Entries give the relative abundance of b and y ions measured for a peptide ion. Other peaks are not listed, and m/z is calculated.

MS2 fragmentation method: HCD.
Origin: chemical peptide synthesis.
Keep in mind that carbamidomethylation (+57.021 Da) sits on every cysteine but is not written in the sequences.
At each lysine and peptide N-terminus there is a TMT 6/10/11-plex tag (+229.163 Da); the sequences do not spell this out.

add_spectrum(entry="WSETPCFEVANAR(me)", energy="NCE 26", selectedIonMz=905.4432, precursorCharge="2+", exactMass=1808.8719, peakList=[(189.135, 25, "y1+"), (416.250, 55, "b1+"), (445.252, 10, "y4+"), (503.282, 25, "b2+"), (544.320, 32, "y5+"), (632.324, 71, "b3+"), (733.372, 100, "b4+"), (1077.515, 93, "y9+"), (1178.562, 64, "y10+"), (1266.566, 24, "b8+"), (1307.605, 18, "y11+"), (1394.637, 66, "y12+"), (1436.672, 13, "b10+"), (1621.752, 13, "b12+")])

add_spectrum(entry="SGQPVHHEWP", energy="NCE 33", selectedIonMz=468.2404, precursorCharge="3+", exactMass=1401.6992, peakList=[(116.071, 100, "y1+"), (302.150, 2, "y2+"), (317.202, 3, "b1+"), (374.224, 10, "b2+"), (418.235, 26, "b6++"), (486.764, 39, "b7++"), (502.282, 51, "b3+"), (551.286, 99, "b8++"), (568.251, 1, "y4+"), (599.335, 4, "b4+"), (644.325, 13, "b9++"), (698.403, 30, "b5+"), (705.310, 1, "y5+"), (835.462, 36, "b6+")])

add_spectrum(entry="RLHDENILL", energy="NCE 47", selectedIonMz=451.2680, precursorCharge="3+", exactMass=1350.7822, peakList=[(132.102, 16, "y1+"), (193.639, 3, "b1++"), (245.186, 3, "y2+"), (318.711, 17, "b3++"), (376.224, 100, "b4++"), (386.271, 10, "b1+"), (440.746, 31, "b5++"), (483.766, 27, "y8++"), (497.767, 47, "b6++"), (499.355, 3, "b2+"), (636.414, 3, "b3+"), (751.441, 8, "b4+"), (880.484, 3, "b5+"), (966.525, 3, "y8+"), (994.527, 6, "b6+")])